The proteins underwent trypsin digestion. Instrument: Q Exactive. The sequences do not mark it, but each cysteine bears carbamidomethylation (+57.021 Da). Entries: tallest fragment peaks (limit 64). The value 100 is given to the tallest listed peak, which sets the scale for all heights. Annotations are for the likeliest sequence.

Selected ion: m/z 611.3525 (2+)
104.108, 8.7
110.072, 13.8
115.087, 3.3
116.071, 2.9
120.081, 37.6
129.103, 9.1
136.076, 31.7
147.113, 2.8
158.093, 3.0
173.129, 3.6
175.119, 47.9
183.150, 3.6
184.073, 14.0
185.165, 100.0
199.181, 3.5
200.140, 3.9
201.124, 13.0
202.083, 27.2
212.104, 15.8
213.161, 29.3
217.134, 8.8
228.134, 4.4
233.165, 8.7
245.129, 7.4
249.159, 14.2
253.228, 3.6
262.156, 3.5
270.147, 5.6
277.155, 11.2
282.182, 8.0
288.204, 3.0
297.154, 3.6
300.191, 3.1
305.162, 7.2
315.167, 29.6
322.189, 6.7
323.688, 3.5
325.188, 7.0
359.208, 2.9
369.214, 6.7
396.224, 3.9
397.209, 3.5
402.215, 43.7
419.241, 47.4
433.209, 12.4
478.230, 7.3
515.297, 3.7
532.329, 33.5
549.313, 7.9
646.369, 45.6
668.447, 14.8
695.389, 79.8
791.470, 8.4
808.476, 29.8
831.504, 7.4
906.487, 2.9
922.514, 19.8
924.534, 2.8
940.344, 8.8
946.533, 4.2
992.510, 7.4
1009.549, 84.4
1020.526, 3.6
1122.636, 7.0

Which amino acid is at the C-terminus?
R = arginine.

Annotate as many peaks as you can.
ion	m/z
F immonium	120.081
Y immonium	136.076
y1-NH3	158.093
int LS-CO	173.129
y1	175.119
int SN-H2O	184.073
a2	185.165
int NL-CO	200.140
int LS	201.124
int SN	202.083
b2	213.161
int PF-CO	217.134
int NL	228.134
int PF	245.129
int LY-CO	249.159
int LY	277.155
b3-H2O	282.182
int LSN-H2O	297.154
b3	300.191
y2-NH3	305.162
int LSN	315.167
y2	322.189
b4-H2O	396.224
b4-NH3	397.209
y3-NH3	402.215
y3	419.241
int SNLY	478.230
y4-NH3	515.297
y4	532.329
y5	695.389
y6	808.476
y7	922.514
y8-NH3	992.510
y8	1009.549
y9	1122.636

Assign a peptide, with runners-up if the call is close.
VLSNLYLPFR
Conf.: 99%

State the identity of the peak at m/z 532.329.
The peak at m/z 532.329 comes from y4, that is, the last 4 residues (LPFR), charge 1+.

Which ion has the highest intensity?
m/z 185.165 is assigned as a2, that is, the first 2 residues (VL), charge 1+, minus CO.

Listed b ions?
b2 and b3.

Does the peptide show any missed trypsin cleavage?
Missed cleavages: none.